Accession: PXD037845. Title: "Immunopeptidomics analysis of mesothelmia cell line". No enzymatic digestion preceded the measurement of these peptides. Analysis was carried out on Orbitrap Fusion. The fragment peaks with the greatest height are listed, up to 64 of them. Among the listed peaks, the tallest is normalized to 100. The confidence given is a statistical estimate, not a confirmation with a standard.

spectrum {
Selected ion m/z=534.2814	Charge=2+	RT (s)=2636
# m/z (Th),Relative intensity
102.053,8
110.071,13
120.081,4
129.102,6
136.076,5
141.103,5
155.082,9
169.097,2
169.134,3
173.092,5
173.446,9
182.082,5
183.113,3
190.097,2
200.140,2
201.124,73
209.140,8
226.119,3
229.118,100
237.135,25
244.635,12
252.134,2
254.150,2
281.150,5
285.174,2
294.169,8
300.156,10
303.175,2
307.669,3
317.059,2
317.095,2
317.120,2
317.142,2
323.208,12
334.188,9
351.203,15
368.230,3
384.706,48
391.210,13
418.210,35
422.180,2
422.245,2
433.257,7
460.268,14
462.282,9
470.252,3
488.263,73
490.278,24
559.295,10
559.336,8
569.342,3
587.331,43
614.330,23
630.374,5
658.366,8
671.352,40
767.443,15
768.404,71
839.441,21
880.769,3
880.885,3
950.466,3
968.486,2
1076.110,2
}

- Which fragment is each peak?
  H immonium at 110.071, Y immonium at 136.076, internal-AP-28 at 141.103, internal-PG at 155.082, internal-AP at 169.097, y1 at 182.082, a2 at 201.124, internal-VH-28 at 209.140, internal-APG at 226.119, b2 at 229.118, internal-VH at 237.135, internal-PGP at 252.134, internal-GPV at 254.150, y2 at 281.150, b3 at 300.156, y5^2 at 307.669, internal-PVH at 334.188, internal-PGPV at 351.203, y7^2 at 384.706, internal-GPVH at 391.210, y3 at 418.210, internal-PVHV at 433.257, internal-PGPVH at 488.263, internal-PGPVHV at 587.331, y5 at 614.330, y6 at 671.352, y7 at 768.404, y8 at 839.441, y9-18 at 950.466, y9 at 968.486

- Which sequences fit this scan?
  VEAPGPVHVY
Est. probability: 0.99

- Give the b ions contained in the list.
  b2 and b3.